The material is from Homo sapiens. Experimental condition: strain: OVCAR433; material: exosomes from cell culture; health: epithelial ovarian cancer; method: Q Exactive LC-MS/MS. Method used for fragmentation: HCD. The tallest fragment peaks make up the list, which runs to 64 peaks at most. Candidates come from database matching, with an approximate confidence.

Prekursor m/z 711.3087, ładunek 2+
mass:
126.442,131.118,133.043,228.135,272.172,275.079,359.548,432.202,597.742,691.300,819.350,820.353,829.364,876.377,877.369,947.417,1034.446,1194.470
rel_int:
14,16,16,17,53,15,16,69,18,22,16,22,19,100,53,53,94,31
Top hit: GAVC(cam)SAGQC(cam)VC(cam)PR - high
Chemical formula: C54H92N20O19S3
Precursor error: +1.3 ppm
Bonds covered: 8 of 12
Protein match: Agrin (AGRN, O00468)
Protein positions: 610-622
Taxon: Homo sapiens
Stretches of unproven order: G1-V3, C9-V10, P12-R13
Labelled peaks:
imm C(cam): 133.04
b3: 228.14
y2: 272.17
y3: 432.20
y10²⁺: 597.74
y5: 691.30
y6: 819.35
y7: 876.38
y8: 947.42
y9: 1034.45
y10: 1194.47